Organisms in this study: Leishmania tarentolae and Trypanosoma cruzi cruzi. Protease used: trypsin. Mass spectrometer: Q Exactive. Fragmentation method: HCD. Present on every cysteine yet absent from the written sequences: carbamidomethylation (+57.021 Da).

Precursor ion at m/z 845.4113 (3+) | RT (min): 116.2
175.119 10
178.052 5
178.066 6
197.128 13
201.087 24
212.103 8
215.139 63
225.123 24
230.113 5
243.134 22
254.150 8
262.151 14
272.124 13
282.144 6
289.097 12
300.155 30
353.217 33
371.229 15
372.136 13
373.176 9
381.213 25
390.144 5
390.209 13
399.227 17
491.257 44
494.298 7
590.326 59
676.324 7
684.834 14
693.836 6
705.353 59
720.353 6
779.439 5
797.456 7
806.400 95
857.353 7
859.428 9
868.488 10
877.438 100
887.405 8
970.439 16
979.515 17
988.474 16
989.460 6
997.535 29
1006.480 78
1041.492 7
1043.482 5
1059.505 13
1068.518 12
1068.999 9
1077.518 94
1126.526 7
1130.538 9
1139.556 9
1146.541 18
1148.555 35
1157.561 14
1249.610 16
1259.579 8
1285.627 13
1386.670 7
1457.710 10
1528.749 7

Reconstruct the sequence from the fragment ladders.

The 3+ precursor at m/z 845.4113 corresponds to a neutral mass of 2533.212 Da.

Stepping through the y ions from the C-terminus, beginning from water plus a proton (19.018):
y1 175.119: +156.101 = R
y2 262.151: +87.032 = S
y3 390.209: +128.058 = Q
y4 491.257: +101.048 = T
y5 590.326: +99.069 = V
y6 705.353: +115.027 = D
y7 806.400: +101.047 = T
y8 877.438: +71.038 = A
y9 1006.480: +129.042 = E
y10 1077.518: +71.038 = A
y11 1148.555: +71.037 = A
y12 1249.610: +101.055 = T
Subtracting the last y ion from MH+: 1284.61 = unidentified residues

For the b series, read from the N-terminus and start from a proton (1.007):
b2 243.134: +242.127 = a gap (could be E + L/I, or K + N, in either order)
b3 300.155: +57.021 = G
b4 399.227: +99.072 = V
b? 797.456: +398.229 = unidentified residues
b? 868.488: +71.032 = A
b? 997.535: +129.047 = E
b? 1157.561: +160.026 = C(+57.02)
b? 1285.627: +128.066 = Q
b? 1386.670: +101.043 = T
b? 1457.710: +71.040 = A
b? 1528.749: +71.039 = A

That gives <gap 242.127>GV<gap 398.229>AECQTAAEATDVTQSR; these steps do not settle the rest.

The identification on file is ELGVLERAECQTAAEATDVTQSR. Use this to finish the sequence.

Gap 242.127 -> EL (242.127)
Gap 398.229 -> LER (398.228)
The peptide's calculated mass is 2533.208 Da.

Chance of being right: 0.99
Annotation:
877.438 y8
806.400 y7
1077.518 y10
1006.480 y9
215.139 a2
705.353 y6
590.326 y5
491.257 y4
1148.555 y11
300.155 b3
997.535 b9
381.213 b4-H2O
201.087 internal AE
225.123 b2-H2O
243.134 b2
1146.541 y21 2+
399.227 b4
979.515 b9-H2O
988.474 y9-H2O
1249.610 y12
371.229 a4
1157.561 b10
684.834 b12-H2O 2+
262.151 y2
390.209 y3
1059.505 y10-H2O
1285.627 b11
372.136 internal CQT-H2O
272.124 internal AAE
289.097 internal CQ
175.119 y1
1457.710 b13
868.488 b8
1130.538 y11-H2O
859.428 y8-H2O
1139.556 b10-H2O
212.103 internal QT-H2O
1528.749 b14
494.298 b5-H2O
797.456 b7
1386.670 b12
282.144 b3-H2O
693.836 b12 2+
720.353 b13-H2O 2+
989.460 y9-NH3
230.113 internal QT
779.439 b7-H2O
390.144 internal CQT